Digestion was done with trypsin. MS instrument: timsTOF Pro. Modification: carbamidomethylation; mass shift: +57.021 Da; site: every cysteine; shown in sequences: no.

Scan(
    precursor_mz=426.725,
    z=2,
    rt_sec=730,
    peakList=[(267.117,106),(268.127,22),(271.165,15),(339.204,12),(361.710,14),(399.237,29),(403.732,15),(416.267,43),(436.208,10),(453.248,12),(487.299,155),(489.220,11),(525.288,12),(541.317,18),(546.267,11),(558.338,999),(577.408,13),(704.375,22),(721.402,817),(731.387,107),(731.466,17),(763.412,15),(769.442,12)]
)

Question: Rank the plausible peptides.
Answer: MYAAQLR
Reliability: near certain

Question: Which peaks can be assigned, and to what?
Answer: y5 558.338, y6 721.402, y4 487.299, a2 267.117, y3 416.267, y3-NH3 399.237, y6-NH3 704.375, y5-NH3 541.317